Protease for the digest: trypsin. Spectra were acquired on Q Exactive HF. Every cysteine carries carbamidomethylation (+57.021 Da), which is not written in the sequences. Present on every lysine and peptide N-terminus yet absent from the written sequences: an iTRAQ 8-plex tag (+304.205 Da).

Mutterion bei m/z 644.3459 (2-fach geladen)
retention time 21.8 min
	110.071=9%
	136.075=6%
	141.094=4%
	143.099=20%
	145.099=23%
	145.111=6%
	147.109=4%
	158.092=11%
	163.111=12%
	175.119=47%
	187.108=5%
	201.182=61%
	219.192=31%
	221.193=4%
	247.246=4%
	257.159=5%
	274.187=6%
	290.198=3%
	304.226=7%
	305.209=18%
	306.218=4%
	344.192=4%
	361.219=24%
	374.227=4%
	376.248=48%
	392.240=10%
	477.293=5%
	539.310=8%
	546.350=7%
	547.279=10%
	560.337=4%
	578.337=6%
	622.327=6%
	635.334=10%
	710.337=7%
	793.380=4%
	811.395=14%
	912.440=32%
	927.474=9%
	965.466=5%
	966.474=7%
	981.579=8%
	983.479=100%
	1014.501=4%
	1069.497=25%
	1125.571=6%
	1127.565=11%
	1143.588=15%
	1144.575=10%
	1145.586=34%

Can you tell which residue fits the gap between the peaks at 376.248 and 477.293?
The residue mass of threonine (T) is 101.048, which matches the gap of 101.045.

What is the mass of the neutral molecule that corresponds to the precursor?
(m/z − 1.00728) × 2 = 1286.677 Da.

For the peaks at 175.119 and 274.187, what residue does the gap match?
The gap equals 99.068 and corresponds to valine (V), which has a residue mass of 99.068.

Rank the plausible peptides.
ATTYGESVR
Estimated confidence: confident, 99%

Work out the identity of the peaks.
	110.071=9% ?
	136.075=6% imm. Y
	141.094=4% ?
	143.099=20% ?
	145.099=23% ?
	145.111=6% ?
	147.109=4% ?
	158.092=11% y1-NH3
	163.111=12% ?
	175.119=47% y1
	187.108=5% ?
	201.182=61% ?
	219.192=31% ?
	221.193=4% ?
	247.246=4% ?
	257.159=5% y2-NH3
	274.187=6% y2
	290.198=3% ?
	304.226=7% ?
	305.209=18% ?
	306.218=4% ?
	344.192=4% y3-NH3
	361.219=24% y3
	374.227=4% ?
	376.248=48% b1
	392.240=10% ?
	477.293=5% b2
	539.310=8% ?
	546.350=7% ?
	547.279=10% y5
	560.337=4% b3-H2O
	578.337=6% b3
	622.327=6% ?
	635.334=10% prec-H2O++
	710.337=7% y6
	793.380=4% y7-H2O
	811.395=14% y7
	912.440=32% y8
	927.474=9% b6
	965.466=5% ?
	966.474=7% ?
	981.579=8% ?
	983.479=100% ?
	1014.501=4% b7
	1069.497=25% ?
	1125.571=6% ?
	1127.565=11% ?
	1143.588=15% ?
	1144.575=10% ?
	1145.586=34% ?

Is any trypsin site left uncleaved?
The peptide contains none.